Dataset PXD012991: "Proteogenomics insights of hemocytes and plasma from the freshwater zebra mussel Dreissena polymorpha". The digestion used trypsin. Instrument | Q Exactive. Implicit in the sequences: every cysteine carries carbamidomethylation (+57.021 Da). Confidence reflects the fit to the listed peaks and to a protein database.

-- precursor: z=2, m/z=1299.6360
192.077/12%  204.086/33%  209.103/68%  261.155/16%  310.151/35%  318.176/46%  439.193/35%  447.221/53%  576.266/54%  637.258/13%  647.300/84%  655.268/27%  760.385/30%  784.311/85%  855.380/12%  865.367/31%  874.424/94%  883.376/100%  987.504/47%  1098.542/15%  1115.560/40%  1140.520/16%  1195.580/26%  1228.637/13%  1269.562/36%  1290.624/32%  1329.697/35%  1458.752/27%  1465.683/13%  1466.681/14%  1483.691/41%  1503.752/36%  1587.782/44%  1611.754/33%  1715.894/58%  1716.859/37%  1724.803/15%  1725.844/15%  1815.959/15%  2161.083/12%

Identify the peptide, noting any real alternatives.
AHTESEEVKEETLQINLAEEGNK (very strong)

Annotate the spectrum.
261.155 (y2), 318.176 (y3), 447.221 (y4), 576.266 (y5), 647.300 (y6), 760.385 (y7), 874.424 (y8), 987.504 (y9), 1115.560 (y10), 1228.637 (y11), 1329.697 (y12), 1458.752 (y13), 1587.782 (y14), 1715.894 (y15), 1195.580 (y21++), 209.103 (b2), 310.151 (b3), 439.193 (b4), 655.268 (b6), 784.311 (b7), 883.376 (b8), 1140.520 (b10), 1269.562 (b11), 1483.691 (b13), 1611.754 (b14), 1098.542 (y10-NH3), 637.258 (b6-H2O), 865.367 (b8-H2O), 1465.683 (b13-H2O), 1466.681 (b13-NH3), 855.380 (a8), 1290.624 (precursor-H2O++)

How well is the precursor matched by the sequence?
The error is +4.5 ppm, given a calculated m/z of 1299.6301.